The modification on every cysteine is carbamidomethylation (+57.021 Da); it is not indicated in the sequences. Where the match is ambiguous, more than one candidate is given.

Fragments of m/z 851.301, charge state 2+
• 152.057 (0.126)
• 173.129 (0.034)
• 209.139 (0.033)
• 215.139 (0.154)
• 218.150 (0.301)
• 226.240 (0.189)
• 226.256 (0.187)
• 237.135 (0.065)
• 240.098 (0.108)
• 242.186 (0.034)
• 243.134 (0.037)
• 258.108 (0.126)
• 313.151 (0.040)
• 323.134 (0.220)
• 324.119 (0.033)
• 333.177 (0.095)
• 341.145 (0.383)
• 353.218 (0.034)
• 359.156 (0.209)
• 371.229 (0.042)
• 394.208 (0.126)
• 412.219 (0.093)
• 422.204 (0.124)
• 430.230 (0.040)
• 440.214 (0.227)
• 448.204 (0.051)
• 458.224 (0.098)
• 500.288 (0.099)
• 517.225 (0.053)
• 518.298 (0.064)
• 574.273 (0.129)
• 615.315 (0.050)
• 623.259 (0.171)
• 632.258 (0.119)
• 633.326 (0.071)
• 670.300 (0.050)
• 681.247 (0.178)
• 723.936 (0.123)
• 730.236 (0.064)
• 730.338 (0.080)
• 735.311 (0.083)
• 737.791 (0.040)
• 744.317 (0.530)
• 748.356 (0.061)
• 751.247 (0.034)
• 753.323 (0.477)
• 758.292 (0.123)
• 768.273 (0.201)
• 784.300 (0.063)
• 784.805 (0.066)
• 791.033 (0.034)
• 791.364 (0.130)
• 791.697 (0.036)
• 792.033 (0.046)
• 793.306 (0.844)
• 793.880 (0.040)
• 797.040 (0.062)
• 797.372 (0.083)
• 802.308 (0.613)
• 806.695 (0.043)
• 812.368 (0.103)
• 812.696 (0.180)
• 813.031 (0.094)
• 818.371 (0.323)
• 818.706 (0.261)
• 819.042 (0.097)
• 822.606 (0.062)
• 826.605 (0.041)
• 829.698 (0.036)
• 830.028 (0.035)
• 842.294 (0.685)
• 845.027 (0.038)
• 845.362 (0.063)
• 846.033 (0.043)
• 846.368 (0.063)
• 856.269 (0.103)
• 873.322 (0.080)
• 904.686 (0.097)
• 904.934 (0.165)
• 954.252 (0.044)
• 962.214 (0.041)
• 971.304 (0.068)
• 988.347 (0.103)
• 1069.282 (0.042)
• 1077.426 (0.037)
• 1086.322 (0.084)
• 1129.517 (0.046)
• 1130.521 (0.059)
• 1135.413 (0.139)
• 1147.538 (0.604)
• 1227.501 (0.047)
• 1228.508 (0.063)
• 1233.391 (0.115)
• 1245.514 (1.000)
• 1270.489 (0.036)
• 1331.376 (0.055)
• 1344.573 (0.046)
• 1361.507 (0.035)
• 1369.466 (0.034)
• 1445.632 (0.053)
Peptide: ELKFDDGS(+79.97)DS(+79.97)DDAK, probability 99%
Bonds covered: 9 of 13
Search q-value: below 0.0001
Residues whose order the peaks leave open: E1-L2, G7-S8, D9-S10, A13-K14
Marked peaks:
842.29	parent-H2O++
802.31	parent-H3PO4++
218.15	y2
681.25	y12-H3PO4++
215.14	a2
632.26	y6-H3PO4
1233.39	y11-H3PO4
856.27	y8-H3PO4
500.29	b4-H2O
333.18	y3
1086.32	y10-H3PO4
730.34	b6-H2O
633.33	b5
971.30	y9-H3PO4
730.24	y6
518.30	b4
748.36	b6
1331.38	y11
517.23	y5-H3PO4
448.20	y4
615.32	b5-H2O
954.25	y8
371.23	b3
1069.28	y9
737.79	y13-H3PO4++
243.13	b2
353.22	b3-H2O

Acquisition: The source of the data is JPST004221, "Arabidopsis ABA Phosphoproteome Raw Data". The sample under study is from Arabidopsis thaliana. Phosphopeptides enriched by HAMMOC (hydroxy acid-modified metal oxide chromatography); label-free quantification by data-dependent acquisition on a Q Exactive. Experimental condition: strain: Col-0; genotype: wild type; material: root; treatment: abscisic acid (ABA); dose: 50 µM; time: 0 min; extract: phosphopeptide enrichment (HAMMOC). The proteins underwent trypsin digestion. Instrument = Q Exactive; fragmentation = HCD.